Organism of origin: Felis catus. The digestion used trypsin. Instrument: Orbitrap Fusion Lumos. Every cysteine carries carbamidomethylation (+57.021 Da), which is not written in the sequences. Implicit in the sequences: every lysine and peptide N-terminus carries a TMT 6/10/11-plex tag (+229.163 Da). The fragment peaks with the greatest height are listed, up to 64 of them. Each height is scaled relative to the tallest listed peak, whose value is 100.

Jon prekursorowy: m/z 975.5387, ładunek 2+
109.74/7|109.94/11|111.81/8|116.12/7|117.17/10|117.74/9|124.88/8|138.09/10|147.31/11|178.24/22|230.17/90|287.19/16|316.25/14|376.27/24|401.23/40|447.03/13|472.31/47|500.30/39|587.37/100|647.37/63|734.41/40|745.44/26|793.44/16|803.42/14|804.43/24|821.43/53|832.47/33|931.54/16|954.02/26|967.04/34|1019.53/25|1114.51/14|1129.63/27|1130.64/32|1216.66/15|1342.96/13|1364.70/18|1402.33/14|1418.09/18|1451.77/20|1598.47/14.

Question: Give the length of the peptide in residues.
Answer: It has 15 residues.

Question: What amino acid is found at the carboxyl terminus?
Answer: K, that is, lysine.

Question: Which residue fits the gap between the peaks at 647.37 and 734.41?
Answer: The distance between the peaks is 87.04, which fits the residue mass of serine (S), 87.03.

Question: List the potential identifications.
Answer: GNVFSSPTVSGTPNK 99%

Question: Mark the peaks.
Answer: 230.17 (whole tag) | 287.19 (b1) | 376.27 (y1) | 401.23 (b2) | 472.31 (a3) | 500.30 (b3) | 587.37 (y3) | 647.37 (b4) | 734.41 (b5) | 745.44 (y5) | 793.44 (a6) | 803.42 (b6-H2O) | 821.43 (b6) | 832.47 (y6) | 931.54 (y7) | 1019.53 (b8) | 1129.63 (y9) | 1130.64 (y9 13C) | 1216.66 (y10)

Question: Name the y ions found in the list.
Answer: y1, y3, y5, y6, y7, y9 and y10.

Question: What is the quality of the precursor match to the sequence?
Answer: Theoretical m/z = 975.5385, thus error = +0.2 ppm.

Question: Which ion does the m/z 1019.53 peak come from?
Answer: Assignment for m/z 1019.53: b8, i.e. the first 8 residues (GNVFSSPT), charge 1+.